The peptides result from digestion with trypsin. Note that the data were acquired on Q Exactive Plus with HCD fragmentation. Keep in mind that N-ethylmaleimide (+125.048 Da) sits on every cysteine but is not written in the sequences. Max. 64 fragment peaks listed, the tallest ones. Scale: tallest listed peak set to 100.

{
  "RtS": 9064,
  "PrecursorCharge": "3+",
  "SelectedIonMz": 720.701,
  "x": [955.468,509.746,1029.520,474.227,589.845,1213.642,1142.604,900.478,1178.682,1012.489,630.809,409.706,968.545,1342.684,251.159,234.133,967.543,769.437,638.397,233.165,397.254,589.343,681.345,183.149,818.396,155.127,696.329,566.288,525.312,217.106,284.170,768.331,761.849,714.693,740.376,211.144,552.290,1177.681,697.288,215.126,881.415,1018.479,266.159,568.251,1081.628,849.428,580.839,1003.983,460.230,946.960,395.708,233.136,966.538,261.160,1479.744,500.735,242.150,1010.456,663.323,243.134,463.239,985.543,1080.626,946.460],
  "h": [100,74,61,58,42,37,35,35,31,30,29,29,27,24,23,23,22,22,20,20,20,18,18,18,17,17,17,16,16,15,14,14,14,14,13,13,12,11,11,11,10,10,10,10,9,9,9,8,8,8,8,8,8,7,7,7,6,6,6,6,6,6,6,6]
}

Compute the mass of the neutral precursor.
Taking the proton mass 1.00728 off the m/z and then multiplying by 3 gives 2159.081 Da.

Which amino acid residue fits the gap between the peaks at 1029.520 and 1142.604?
The peaks are 113.084 apart, matching leucine or isoleucine (L/I) with residue mass 113.084.

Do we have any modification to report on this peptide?
Yes, as follows: a heavy SILAC label on K1 and a heavy SILAC label on K18.

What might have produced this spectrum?
K[Label:13C(6)15N(2)]NPDAFHEAIEMMLQLEK[Label:13C(6)15N(2)] [99%]

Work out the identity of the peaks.
y16(2+) 955.468, b9(2+) 509.746, y8 1029.520, b8(2+) 474.227, y10 1213.642, y9 1142.604, y7 900.478, y17(2+) 1012.489, b11(2+) 630.809, b7(2+) 409.706, y11 1342.684, b2 251.159, b2-17 234.133, y6 769.437, y5 638.397, y3 397.254, b6 681.345, b7 818.396, y1 155.127, b12(2+) 696.329, b10(2+) 566.288, y4 525.312, y2 284.170, b13(2+) 761.849, parent-18(3+) 714.693, y12(2+) 740.376, b9 1018.479, y2-18 266.159, int PDAFH 568.251, y14(2+) 849.428, y17-17(2+) 1003.983, y16-17(2+) 946.960, y12 1479.744, b9-18(2+) 500.735, int LQ 242.150, int IE 243.134, b4 463.239, y16-18(2+) 946.460

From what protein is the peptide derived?
GH11341p (Rpn5, Q9V3Z4), residues 35 to 52.

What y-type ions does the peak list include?
y1, y2, y3, y4, y5, y6, y7, y8, y9, y10, y11, y12, y14, y16 and y17.